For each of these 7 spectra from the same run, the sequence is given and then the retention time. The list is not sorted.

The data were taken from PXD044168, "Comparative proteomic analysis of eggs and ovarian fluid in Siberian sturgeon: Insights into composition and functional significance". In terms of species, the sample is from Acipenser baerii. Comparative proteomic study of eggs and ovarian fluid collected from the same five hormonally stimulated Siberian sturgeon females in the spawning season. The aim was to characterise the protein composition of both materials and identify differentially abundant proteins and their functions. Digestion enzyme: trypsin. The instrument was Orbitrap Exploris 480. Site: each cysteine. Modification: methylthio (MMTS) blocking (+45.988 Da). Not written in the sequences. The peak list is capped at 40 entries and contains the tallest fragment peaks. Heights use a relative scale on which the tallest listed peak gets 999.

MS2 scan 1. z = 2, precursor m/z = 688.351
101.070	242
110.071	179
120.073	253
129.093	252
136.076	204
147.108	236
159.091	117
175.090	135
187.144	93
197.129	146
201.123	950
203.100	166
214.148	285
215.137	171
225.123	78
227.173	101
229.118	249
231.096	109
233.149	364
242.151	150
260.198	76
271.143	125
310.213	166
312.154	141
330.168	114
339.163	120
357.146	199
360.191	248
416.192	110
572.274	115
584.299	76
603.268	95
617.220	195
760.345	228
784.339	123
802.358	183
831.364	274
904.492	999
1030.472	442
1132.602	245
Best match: DITETEAAQALLT (confident, 99%)
Marked peaks: imm. Q 101.070 | a2 201.123 | y2-18 215.137 | b2 229.118 | y2 233.149 | internal AAQ 271.143 | b3-18 312.154 | b3 330.168 | b7 760.345 | b8 831.364 | b10 1030.472
RT: 67.5 min

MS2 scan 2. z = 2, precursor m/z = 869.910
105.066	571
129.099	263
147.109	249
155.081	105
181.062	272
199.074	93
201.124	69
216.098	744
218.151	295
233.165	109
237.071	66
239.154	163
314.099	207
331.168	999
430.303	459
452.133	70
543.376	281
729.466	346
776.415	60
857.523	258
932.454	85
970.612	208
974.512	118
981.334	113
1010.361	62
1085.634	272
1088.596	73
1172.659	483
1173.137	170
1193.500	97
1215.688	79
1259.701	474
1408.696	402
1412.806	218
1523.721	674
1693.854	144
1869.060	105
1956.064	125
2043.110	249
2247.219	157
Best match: SQDCSSDLQWIVLAK (confident, 99%)
Marked peaks: b2-17 199.074 | y2-17 201.124 | b2 216.098 | y2 218.151 | b3-17 314.099 | y4 430.303 | y6 729.466 | y7 857.523 | y8 970.612 | b9 1010.361 | y9 1085.634 | y10 1172.659 | y11 1259.701 | y12 1408.696 | y13 1523.721
RT: 79.0 min

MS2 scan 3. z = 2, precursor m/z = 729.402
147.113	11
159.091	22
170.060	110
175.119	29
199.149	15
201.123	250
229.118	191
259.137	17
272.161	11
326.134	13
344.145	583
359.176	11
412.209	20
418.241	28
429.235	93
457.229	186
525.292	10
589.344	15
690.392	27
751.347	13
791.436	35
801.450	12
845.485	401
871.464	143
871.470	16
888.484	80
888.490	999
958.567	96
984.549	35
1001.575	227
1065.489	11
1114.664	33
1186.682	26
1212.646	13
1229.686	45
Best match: DIDILPTTK[Carbamyl]GSVR (probable, 90%)
Marked peaks: y1 175.119 | a2 201.123 | b2 229.118 | b3-18 326.134 | b3 344.145 | y4 418.241 | a4 429.235 | b4 457.229 | y5 589.344 | y6 690.392 | y7 791.436 | y8-17 871.464 | y8 888.490 | y9-17 984.549 | y9 1001.575 | y10 1114.664 | y11 1229.686
RT: 51.2 min

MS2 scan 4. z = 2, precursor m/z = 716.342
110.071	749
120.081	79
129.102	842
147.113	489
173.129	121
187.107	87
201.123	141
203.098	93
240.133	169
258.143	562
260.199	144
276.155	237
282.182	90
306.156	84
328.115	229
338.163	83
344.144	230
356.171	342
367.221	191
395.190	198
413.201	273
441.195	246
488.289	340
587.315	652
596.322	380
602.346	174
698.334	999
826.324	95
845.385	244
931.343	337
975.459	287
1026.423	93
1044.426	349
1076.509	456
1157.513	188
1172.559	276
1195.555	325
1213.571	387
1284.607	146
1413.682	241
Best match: FAHTN[Deamidated]DEDLLQK (probable, 90%)
Marked peaks: imm. H 110.071 | imm. F 120.081 | y1-18 129.102 | y1 147.113 | y2-17 258.143 | b3-18 338.163 | b6^2 344.144 | b3 356.171 | b8 931.343 | y8 975.459 | b9-18 1026.423 | b9 1044.426 | y9 1076.509 | b10 1157.513 | y10-18 1195.555 | y10 1213.571 | y11 1284.607
RT: 25.4 min

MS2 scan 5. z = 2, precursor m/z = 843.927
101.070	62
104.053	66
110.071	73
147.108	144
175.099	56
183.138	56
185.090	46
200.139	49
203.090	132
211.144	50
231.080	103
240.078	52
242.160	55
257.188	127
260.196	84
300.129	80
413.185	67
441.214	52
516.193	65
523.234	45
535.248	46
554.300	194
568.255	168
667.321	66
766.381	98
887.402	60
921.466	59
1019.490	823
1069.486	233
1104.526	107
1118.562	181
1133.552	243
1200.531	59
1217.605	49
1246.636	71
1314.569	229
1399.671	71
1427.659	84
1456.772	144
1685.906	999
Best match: M[Oxidation]T[Dehydrated]PILPDSTDMNILK (probable, 90%)
Marked peaks: imm. M 104.053 | internal PI 211.144 | b2 231.080 | y2 260.196 | b4 441.214 | internal PDSTD 516.193 | b5 554.300 | b7 766.381 | y8 921.466 | b10 1069.486 | y10 1133.552 | b11 1200.531 | y11 1246.636 | b12 1314.569 | b13 1427.659 | y13 1456.772
RT: 61.2 min

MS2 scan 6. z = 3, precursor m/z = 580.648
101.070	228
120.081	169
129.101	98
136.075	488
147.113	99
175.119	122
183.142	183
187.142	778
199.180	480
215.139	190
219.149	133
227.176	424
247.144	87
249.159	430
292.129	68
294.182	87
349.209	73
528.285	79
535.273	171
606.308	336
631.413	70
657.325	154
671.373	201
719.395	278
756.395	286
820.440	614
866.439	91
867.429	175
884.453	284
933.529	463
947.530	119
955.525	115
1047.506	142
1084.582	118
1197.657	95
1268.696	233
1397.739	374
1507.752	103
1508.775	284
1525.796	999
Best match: TIQEALQ[Deamidated]AVREPVER (probable, 95%)
Marked peaks: imm. Q 101.070 | y1 175.119 | a2 187.142 | b2 215.139 | y9 1084.582 | y10 1197.657 | y11 1268.696 | y12 1397.739 | y13-17 1508.775 | y13 1525.796
RT: 47.3 min

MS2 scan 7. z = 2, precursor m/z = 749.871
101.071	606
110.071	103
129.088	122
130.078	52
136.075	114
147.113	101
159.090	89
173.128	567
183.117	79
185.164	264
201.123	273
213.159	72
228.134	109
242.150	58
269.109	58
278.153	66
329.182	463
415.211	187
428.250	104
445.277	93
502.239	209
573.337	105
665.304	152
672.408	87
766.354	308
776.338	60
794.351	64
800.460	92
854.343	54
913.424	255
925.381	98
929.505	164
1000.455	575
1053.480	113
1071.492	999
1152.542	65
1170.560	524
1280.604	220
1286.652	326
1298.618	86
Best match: SLQVASFTYSHMK (confident, 99%)
Marked peaks: imm. Q 101.071 | imm. H 110.071 | imm. Y 136.075 | y1 147.113 | a2 173.128 | b2 201.123 | internal QV 228.134 | internal LQ 242.150 | y2 278.153 | b3 329.182 | y3 415.211 | b4 428.250 | y4 502.239 | y5 665.304 | y6 766.354 | y7 913.424 | y8 1000.455 | y9-18 1053.480 | y9 1071.492 | y10-18 1152.542 | y10 1170.560 | y11-18 1280.604 | y11 1298.618
RT: 46.2 min